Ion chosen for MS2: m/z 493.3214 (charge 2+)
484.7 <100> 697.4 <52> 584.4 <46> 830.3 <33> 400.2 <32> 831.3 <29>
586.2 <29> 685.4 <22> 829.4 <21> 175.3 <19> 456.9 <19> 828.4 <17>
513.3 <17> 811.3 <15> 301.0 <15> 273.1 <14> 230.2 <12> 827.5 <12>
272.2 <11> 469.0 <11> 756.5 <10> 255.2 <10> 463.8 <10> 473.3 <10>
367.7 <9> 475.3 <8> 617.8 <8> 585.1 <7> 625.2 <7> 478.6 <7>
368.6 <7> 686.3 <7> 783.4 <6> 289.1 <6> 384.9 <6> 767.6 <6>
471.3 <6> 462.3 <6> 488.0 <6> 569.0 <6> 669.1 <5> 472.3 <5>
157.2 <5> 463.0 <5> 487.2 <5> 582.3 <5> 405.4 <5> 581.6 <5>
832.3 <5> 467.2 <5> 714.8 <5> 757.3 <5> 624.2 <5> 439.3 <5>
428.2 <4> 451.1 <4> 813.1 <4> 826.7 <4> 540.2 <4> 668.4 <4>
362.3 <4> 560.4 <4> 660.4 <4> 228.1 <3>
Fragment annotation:
ion	m/z
y1	175.3
y2	289.1
y4	473.3
y5	586.2
y6	685.4
b1	301.0
b2	400.2
b3	513.3
b4	584.4
b5	697.4
b6	811.3
y1-18	157.2
y2-17	272.2
y6-17	668.4
a1	273.1
precursor-18^2+	484.7
y6 M+1	686.3
Candidate: [TMT6plex]-AVIALNR [confident]
Formula: C41[13C]4H81N12[15N]O11
Bonds covered: 6 of 6
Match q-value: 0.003
Protein match: Glycerophosphocholine phosphodiesterase GPCPD1 (Gpcpd1, Q8C0L9)
Location: 54-60

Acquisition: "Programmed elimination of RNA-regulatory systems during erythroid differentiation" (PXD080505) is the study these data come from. Organisms in this study: Homo sapiens and Mus musculus. The study asks how the CTLH (GID) ubiquitin ligase complex, directed by YPEL5, eliminates RNA-regulatory proteins during late erythropoiesis. These runs are the 12 basic reversed-phase fractions of one TMT-multiplexed proteomics experiment on sorted blood reticulocytes, apparently comparing mice deficient in UBE2H or MAEA (CTLH pathway components) with controls. The sample: material: sorted blood reticulocytes; method: TMT multiplexed, SPS-MS3 with FAIMS; fraction: BPRP fraction 12. Enzymatic digestion was performed using trypsin. The fragments were produced by CID. Fragment masses are of low resolution, good to about 0.5 m/z.